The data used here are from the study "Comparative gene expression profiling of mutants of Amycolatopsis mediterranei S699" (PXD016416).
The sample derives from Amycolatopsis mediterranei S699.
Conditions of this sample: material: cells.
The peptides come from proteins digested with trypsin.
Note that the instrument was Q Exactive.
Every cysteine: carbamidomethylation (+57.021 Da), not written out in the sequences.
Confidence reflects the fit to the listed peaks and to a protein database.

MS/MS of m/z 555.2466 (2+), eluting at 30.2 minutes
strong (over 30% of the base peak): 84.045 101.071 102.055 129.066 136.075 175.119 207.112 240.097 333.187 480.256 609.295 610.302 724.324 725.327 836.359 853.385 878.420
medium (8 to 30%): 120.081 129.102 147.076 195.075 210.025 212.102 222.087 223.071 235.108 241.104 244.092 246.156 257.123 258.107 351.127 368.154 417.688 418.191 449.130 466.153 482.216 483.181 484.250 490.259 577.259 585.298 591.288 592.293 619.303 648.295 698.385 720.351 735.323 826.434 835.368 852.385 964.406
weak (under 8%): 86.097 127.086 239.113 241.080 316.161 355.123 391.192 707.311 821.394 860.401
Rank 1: EQQDEFSAR
Certainty: confident
Modified residues: none
Calculated monoisotopic mass: 1108.4785 Da
Explained intensity: 42%
Protein match: Probable acetyl-CoA acetyltransferase (RAM_08015, A0A9R0U702)
Position in protein: 173-181
Species: Amycolatopsis mediterranei
Neutral mass: 1108.479 Da
Order not fixed by the main ion series: E1-Q2
Peak annotations: 240.10: b2-H2O, 84.05: immonium E-H2O, 333.19: y3, 480.26: y4, 101.07: immonium Q, 175.12: y1, 724.32: y6, 102.06: a1, 609.30: y5, 852.39: y7, 246.16: y2, 120.08: immonium F, 258.11: b2, 368.15: b3-H2O, 591.29: y5-H2O, 417.69: y7-H2O++, 483.18: b4-H2O, 241.08: b2-NH3, 316.16: y3-NH3